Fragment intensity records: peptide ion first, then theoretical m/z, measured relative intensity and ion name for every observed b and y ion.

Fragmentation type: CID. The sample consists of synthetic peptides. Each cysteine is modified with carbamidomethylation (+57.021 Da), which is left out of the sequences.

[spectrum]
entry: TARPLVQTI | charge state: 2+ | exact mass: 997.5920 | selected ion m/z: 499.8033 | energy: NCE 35
| mass | RelativeIntensity | Ion |
| ---: | ---: | ---: |
| 173.092 | 0.006 | b2 |
| 233.150 | 0.256 | y2 |
| 270.169 | 0.001 | b5++ |
| 319.703 | 0.006 | b6++ |
| 329.193 | 0.182 | b3 |
| 361.208 | 0.156 | y3 |
| 383.732 | 0.092 | b7++ |
| 413.761 | 0.004 | y7++ |
| 434.256 | 1.000 | b8++ |
| 449.279 | 0.001 | y8++ |
| 460.277 | 0.028 | y4 |
| 539.330 | 0.083 | b5 |
| 573.361 | 0.001 | y5 |
| 638.398 | 0.404 | b6 |
| 670.413 | 0.145 | y6 |
| 766.457 | 0.491 | b7 |
| 826.515 | 0.022 | y7 |
| 867.505 | 0.090 | b8 |
| 897.552 | 0.001 | y8 |

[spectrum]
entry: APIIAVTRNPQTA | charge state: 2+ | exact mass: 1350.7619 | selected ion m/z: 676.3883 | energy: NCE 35
| mass | RelativeIntensity | Ion |
| ---: | ---: | ---: |
| 191.103 | 0.004 | y2 |
| 282.181 | 0.066 | b3 |
| 319.161 | 0.012 | y3 |
| 394.206 | 0.002 | y7++ |
| 395.265 | 0.161 | b4 |
| 411.763 | 0.006 | b8++ |
| 416.214 | 0.418 | y4 |
| 466.302 | 0.210 | b5 |
| 468.785 | 0.032 | b9++ |
| 479.259 | 0.004 | y9++ |
| 517.311 | 0.044 | b10++ |
| 530.257 | 0.355 | y5 |
| 535.801 | 0.019 | y10++ |
| 565.371 | 0.253 | b6 |
| 581.341 | 0.373 | b11++ |
| 592.343 | 0.016 | y11++ |
| 631.864 | 0.833 | b12++ |
| 640.870 | 0.037 | y12++ |
| 666.419 | 0.075 | b7 |
| 686.358 | 0.262 | y6 |
| 787.406 | 0.529 | y7 |
| 822.520 | 0.630 | b8 |
| 886.474 | 0.355 | y8 |
| 936.562 | 1.000 | b9 |
| 957.511 | 0.367 | y9 |
| 1033.615 | 0.018 | b10 |
| 1070.595 | 0.137 | y10 |
| 1161.674 | 0.108 | b11 |
| 1183.679 | 0.023 | y11 |

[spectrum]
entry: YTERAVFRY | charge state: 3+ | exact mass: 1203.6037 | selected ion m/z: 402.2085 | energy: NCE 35
| mass | RelativeIntensity | Ion |
| ---: | ---: | ---: |
| 169.595 | 0.001 | y2++ |
| 182.081 | 0.011 | y1 |
| 243.129 | 0.015 | y3++ |
| 265.118 | 0.109 | b2 |
| 275.635 | 0.013 | b4++ |
| 292.663 | 0.016 | y4++ |
| 311.153 | 0.022 | b5++ |
| 328.182 | 0.002 | y5++ |
| 338.182 | 0.059 | y2 |
| 360.687 | 0.060 | b6++ |
| 394.161 | 0.017 | b3 |
| 406.232 | 0.009 | y6++ |
| 434.222 | 0.002 | b7++ |
| 470.754 | 0.683 | y7++ |
| 485.251 | 0.206 | y3 |
| 512.272 | 0.057 | b8++ |
| 521.277 | 1.000 | y8++ |
| 550.262 | 0.008 | b4 |
| 584.319 | 0.018 | y4 |
| 621.299 | 0.019 | b5 |
| 655.356 | 0.008 | y5 |
| 720.367 | 0.002 | b6 |
| 867.436 | 0.001 | b7 |